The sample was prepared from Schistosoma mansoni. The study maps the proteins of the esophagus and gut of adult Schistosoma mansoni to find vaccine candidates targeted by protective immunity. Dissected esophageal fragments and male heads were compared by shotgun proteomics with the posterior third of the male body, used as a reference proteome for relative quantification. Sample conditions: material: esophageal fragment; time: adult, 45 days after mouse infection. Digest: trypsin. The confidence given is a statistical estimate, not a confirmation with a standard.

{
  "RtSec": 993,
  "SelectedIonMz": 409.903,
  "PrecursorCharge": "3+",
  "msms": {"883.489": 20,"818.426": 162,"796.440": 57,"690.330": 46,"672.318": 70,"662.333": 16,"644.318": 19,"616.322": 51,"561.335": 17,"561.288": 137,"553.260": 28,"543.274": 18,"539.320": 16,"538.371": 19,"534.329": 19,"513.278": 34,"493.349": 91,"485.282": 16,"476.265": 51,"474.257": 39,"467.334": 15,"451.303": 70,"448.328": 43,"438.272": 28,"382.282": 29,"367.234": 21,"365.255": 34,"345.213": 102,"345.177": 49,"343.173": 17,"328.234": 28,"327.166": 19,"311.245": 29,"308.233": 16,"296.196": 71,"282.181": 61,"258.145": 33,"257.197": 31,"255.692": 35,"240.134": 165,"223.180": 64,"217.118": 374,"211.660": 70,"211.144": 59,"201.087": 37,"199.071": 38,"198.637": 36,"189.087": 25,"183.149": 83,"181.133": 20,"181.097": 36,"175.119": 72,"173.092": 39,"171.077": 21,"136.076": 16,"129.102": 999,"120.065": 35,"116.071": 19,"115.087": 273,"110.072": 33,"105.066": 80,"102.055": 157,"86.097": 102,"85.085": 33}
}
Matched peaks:
m/z 86.097: Imm-L/I
m/z 102.055: y1-H2O+
m/z 120.065: y1+
m/z 129.102: b2++
m/z 173.092: internal-AE-CO
m/z 183.149: internal-PL-CO
m/z 201.087: internal-AE
m/z 211.144: internal-PL
m/z 217.118: y2+
m/z 240.134: internal-EK-H2O
m/z 257.197: b2+
m/z 258.145: internal-EK
m/z 282.181: internal-PLA
m/z 327.166: internal-SEK-H2O
m/z 345.177: internal-SEK
m/z 345.213: y3+
m/z 467.334: b4+
m/z 474.257: y4+
m/z 538.371: b5+
m/z 543.274: y5-H2O+
m/z 561.288: y5+
m/z 672.318: y6-H2O+
m/z 690.330: y6+
m/z 883.489: b8+
Suggested sequence: KKPLAESEKPT
Confidence: 0.99
Matched intensity: 60%
From protein: Putative phosphatidylinositol-binding clathrin assembly protein (A0A3Q0KRJ1)
Residues: 728-738
Measured neutral mass: 1226.687 Da
Likely interfering peptide: RADAVMR/2 at m/z 409.72, with y1+ 175.119, b3+ 343.173, y4+ 476.265, b5+ 513.278, b6+ 644.318, y6+ 662.333